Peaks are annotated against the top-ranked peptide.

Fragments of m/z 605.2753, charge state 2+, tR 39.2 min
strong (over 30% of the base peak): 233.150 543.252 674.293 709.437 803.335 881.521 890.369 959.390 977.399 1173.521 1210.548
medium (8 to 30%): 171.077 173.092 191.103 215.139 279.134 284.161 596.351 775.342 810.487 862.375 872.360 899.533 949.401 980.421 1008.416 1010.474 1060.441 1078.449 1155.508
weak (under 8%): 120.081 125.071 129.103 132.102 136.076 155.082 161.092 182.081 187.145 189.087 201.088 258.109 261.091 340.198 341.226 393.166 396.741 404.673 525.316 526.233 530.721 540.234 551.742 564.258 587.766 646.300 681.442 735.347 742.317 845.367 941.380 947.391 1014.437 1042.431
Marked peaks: y1 +L at 132.102, y2 +T at 233.150, b5 at 543.252, b6 +M at 674.293, b7 +E at 803.335, b8 +S at 890.369, b9 +S at 977.399, b10 +T at 1078.449, y2-H2O at 215.139, b7-H2O(2+) at 393.166, b8-H2O at 872.360, b9-H2O at 959.390, b10-H2O at 1060.441, b10-H2O(2+) at 530.721, a6 at 646.300, a7 at 775.342, a8 at 862.375, a9 at 949.401, internal-ST-CO at 161.092, internal-ST-H2O at 171.077, internal-EA-CO at 173.092, internal-ST at 189.087, internal-EA at 201.088, internal-EAG at 258.109, internal-EM at 261.091
Proposed peptide: REAGEMESSTL
ID confidence: very strong
Molecular formula: C47H80N14O21S | Error: +1.4 ppm | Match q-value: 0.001 | Organism: Homo sapiens | Neutral mass: 1208.536 Da

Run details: Taxonomy: Homo sapiens. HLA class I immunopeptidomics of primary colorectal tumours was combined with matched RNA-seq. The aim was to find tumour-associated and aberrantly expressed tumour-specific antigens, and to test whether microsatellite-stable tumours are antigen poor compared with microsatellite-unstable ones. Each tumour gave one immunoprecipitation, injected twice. The sample: material: primary tumor tissue (colon); clinical group: colorectal adenocarcinoma; extract: HLA class I peptides (W6/32 immunoprecipitation). Enzyme: none (no digestion step). The experiment used Orbitrap Ascend as its mass spectrometer.